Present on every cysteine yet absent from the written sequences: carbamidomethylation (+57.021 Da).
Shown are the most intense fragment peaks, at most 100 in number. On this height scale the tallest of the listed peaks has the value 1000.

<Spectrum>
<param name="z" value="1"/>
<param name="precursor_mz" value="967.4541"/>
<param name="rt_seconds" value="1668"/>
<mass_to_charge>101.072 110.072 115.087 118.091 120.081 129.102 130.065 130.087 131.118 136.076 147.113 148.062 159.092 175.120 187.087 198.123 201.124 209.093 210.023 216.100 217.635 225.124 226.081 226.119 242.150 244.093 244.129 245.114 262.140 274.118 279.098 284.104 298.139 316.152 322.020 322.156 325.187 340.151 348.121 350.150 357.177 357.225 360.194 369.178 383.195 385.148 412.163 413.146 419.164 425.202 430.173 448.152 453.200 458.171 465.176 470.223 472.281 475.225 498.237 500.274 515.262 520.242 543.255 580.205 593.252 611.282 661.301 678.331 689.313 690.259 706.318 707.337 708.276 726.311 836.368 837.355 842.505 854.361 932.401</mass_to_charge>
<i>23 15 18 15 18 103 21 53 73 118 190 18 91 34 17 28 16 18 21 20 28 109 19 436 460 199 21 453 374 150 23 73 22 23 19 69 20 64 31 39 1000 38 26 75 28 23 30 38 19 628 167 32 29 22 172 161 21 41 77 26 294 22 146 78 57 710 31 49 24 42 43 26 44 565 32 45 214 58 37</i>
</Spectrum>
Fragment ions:
| m/z | ion |
|---|---|
| 147.11 | y1 +K |
| 262.14 | y2 +D |
| 425.20 | y3 +Y |
| 611.28 | y4 +W |
| 726.31 | y5 +D |
| 854.36 | y6 +Q |
| 242.15 | b2 +IQ |
| 357.18 | b3 +D |
| 543.26 | b4 +W |
| 706.32 | b5 +Y |
| 129.10 | y1-H2O |
| 244.13 | y2-H2O |
| 836.37 | y6-H2O |
| 515.26 | a4 |
| 216.10 | int(QD-CO) |
| 244.09 | int(QD) |
| 279.10 | int(YD) |
| 322.16 | int(WY-CO) |
| 350.15 | int(WY) |
| 430.17 | int(QDW) |
| 465.18 | int(DWY) |
| 580.21 | int(DWYD) |
| 101.07 | imm. Q |
| 136.08 | imm. Y |
| 159.09 | imm. W |
Assignment: IQDWYDK
Certainty: near certain
Modifications: none
Chemical formula: C45H62N10O14
Precursor mass error: +2.2 ppm
Explained intensity: 65%
Backbone bonds with an ion: 6 of 6
Protein match: Keratin, type I cytoskeletal 9 (KRT9, P35527)
Residues: 185-191
Organism: Homo sapiens
Precursor neutral mass: 966.447 Da

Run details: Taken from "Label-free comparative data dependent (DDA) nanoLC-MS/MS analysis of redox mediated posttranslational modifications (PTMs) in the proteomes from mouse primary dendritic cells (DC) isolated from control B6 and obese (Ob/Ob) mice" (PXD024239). Species of origin: Mus musculus. Protease: trypsin. Tandem mass spectra were obtained on Q Exactive HF.